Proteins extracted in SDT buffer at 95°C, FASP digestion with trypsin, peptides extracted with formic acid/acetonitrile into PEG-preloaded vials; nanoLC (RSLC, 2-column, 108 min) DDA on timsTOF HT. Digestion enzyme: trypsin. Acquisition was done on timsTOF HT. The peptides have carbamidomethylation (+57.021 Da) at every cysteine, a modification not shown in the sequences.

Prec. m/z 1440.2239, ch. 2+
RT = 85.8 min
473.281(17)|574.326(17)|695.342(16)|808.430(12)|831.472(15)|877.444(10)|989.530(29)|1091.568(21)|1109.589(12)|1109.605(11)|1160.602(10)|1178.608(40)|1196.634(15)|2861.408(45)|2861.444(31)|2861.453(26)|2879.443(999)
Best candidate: IYTSVMLSLTSPNPEEQGTSGITNALR
Conf.: 90%
Close rivals: none in contention
Formula: C123H203N33O44S | Monoisotopic mass: 2878.4382 Da | Intensity explained: 91% | Bonds covered: 8 of 26 | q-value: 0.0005 | From protein: Minor capsid protein (A0A6M4B9U3) | Protein positions: 159-185 | Neutral mass: 2878.433 Da
Fragment assignments: y4+ (473.28), y5+ (574.33), b6+ (695.34), b7+ (808.43), y8+ (831.47), b8-H2O+ (877.44), y10+ (989.53), b10-H2O+ (1091.57), b10+ (1109.59), b11-H2O+ (1178.61), b11+ (1196.63), p+ (2879.44)